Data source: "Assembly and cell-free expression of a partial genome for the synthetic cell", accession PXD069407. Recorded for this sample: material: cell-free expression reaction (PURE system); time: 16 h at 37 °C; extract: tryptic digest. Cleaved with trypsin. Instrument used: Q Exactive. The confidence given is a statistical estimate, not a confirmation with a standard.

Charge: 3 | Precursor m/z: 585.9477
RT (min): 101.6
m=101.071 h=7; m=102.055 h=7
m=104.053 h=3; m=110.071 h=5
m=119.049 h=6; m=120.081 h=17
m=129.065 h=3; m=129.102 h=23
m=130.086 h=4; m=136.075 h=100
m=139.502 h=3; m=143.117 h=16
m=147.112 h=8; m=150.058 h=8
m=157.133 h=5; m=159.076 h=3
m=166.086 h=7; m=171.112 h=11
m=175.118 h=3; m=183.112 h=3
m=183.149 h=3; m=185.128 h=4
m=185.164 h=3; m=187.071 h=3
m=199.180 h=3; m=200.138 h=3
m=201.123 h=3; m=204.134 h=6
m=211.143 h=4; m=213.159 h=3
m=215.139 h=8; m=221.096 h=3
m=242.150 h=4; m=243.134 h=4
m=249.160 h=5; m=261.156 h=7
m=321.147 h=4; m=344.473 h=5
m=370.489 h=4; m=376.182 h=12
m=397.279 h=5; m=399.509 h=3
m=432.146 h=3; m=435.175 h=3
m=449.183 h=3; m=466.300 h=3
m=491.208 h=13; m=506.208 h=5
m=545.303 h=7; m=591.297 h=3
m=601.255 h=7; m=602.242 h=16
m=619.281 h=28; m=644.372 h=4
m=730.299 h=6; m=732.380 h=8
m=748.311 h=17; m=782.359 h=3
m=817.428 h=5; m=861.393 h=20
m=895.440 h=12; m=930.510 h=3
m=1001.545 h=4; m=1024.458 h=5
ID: IC[Cysteinyl]IVALYLEQDDGGK
Reliability: 85%
Mass error: -0.4 ppm
Intensity explained: 67%
Bonds covered: 9 of 14
Matched peaks: imm(Q) 101.071, imm(E) 102.055, y1-H2O 129.102, y1-NH3 130.086, imm(Y) 136.075, VA-CO internal 143.117, y1 147.112, AL-CO internal 157.133, VA internal 171.112, AL internal 185.128, IV-CO internal 185.164, y2 204.134, IV internal 213.159, LE-CO internal 215.139, LE internal 243.134, y3 261.156, y4 376.182, IVAL internal 397.279, C[Cysteinyl]IV internal 435.175, b3 449.183, y5 491.208, C[Cysteinyl]IVA internal 506.208, y6-H2O 601.255, y6-NH3 602.242, y7-H2O 730.299, b6 732.380, y7 748.311, y8 861.393, b7 895.440, y9 1024.458